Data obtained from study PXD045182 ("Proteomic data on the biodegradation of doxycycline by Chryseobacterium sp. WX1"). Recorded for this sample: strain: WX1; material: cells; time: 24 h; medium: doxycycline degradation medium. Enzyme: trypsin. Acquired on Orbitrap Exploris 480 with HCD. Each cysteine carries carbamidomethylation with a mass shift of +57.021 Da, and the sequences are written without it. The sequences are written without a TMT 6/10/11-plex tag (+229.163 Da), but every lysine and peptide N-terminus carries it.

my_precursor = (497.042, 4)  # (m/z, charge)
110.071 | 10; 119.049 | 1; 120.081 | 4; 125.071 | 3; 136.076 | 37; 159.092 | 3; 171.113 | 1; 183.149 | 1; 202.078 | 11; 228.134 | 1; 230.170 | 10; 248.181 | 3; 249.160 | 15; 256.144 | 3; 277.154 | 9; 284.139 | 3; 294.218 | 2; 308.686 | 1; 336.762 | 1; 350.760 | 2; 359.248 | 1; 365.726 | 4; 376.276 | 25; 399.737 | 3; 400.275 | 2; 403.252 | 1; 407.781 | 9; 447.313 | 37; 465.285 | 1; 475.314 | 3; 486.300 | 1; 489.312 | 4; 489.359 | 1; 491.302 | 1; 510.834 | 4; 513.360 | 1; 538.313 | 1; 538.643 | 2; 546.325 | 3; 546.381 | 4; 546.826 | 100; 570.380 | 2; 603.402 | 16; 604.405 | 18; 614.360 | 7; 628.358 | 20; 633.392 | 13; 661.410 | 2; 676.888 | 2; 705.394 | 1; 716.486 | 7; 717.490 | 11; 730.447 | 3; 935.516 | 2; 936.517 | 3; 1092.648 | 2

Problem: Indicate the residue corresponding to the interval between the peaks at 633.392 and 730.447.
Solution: For a gap of 97.055, the match is proline (P), with residue mass 97.053.

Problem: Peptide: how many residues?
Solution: It has 10 residues.

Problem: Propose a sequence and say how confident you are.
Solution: {"KLNYDYPWAK": "99%"}

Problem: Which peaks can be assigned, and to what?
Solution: 136.076: imm. Y, 159.092: imm. W, 228.134: int LN, 230.170: intact tag, 256.144: int PW-CO, 284.139: int PW, 294.218: b1++, 308.686: y3-NH3++, 350.760: b2++, 359.248: y1-NH3, 365.726: y4++, 376.276: y1, 407.781: b3++, 447.313: y2, 489.312: b4++, 538.313: b5-NH3++, 546.826: b5++, 628.358: b6++, 633.392: y3, 676.888: b7++, 730.447: y4, 1092.648: b5

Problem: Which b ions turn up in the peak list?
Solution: b1, b2, b3, b4, b5, b6 and b7.

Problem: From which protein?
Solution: Aminopeptidase N (EU348_04220, A0A411DJC4, Chryseobacterium indologenes), residues 282 to 291.